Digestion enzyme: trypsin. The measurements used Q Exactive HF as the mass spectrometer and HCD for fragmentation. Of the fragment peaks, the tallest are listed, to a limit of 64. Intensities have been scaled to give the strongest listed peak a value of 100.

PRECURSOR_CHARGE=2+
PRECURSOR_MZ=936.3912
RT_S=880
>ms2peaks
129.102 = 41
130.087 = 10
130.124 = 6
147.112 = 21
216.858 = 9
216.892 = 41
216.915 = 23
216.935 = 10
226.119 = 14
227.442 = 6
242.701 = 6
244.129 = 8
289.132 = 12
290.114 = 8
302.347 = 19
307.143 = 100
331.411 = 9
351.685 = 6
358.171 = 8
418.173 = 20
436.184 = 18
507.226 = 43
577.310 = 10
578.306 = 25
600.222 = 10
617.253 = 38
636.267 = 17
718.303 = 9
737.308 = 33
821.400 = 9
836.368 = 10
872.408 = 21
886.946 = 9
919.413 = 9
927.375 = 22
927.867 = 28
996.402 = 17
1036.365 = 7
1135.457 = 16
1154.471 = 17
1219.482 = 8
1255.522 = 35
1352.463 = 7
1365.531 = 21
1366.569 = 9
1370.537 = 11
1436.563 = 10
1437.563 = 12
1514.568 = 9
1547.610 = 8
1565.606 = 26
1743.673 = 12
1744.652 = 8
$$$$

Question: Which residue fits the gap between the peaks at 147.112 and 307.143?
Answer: A residue mass of 160.031, that of cysteine (C) with carbamidomethylation, matches the observed gap of 160.031.

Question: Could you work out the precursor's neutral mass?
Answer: Using (m/z − 1.00728) × 2, the mass is 1870.768 Da.

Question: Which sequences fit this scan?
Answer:
#1 KDNGSDTGTC(+57.02)VTEAEC(+57.02)K - 99%

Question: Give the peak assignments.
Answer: y1+ = 147.112; y2+ = 307.143; y3+ = 436.184; y4+ = 507.226; y5+ = 636.267; y6+ = 737.308; y7+ = 836.368; y8+ = 996.402; y10+ = 1154.471; y11+ = 1255.522; y12+ = 1370.537; y16+ = 1743.673; b2+ = 244.129; b3+ = 358.171; b6+ = 617.253; b7+ = 718.303; b11+ = 1135.457; y1-H2O+ = 129.102; y1-NH3+ = 130.087; y2-H2O+ = 289.132; y2-NH3+ = 290.114; y3-H2O+ = 418.173; b2-H2O+ = 226.119; b6-NH3+ = 600.222; b12-NH3+ = 1219.482; b15-H2O+ = 1547.610; parent-H2O++ = 927.375; parent-NH3++ = 927.867